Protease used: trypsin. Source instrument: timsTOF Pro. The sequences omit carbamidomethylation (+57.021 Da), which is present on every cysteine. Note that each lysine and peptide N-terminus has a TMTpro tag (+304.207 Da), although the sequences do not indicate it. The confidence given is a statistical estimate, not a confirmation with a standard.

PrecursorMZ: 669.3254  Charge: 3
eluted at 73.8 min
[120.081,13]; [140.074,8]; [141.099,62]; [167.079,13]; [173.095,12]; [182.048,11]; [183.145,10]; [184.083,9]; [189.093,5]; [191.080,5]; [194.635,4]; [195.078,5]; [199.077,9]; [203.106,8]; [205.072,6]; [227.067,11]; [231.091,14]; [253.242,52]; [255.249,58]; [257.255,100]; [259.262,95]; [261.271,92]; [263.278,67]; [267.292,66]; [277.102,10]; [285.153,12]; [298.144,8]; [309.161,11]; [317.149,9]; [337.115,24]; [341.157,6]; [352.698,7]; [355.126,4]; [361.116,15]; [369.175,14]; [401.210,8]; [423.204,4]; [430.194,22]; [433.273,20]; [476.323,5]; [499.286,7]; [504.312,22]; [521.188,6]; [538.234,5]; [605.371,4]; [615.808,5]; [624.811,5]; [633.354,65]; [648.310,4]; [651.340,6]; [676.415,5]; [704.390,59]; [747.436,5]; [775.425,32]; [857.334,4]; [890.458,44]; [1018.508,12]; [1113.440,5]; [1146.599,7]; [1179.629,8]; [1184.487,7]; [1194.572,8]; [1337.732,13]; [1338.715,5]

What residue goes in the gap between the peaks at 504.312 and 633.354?
The gap is 129.042, which matches glutamate (E), residue mass 129.043.

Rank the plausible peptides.
QAEAADQQTTDLPAEN (0.99)

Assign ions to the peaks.
430.194 (y4); 433.273 (b1); 504.312 (b2); 633.354 (b3); 704.390 (b4); 747.436 (a5); 775.425 (b5); 890.458 (b6); 1018.508 (b7)

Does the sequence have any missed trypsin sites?
There are none.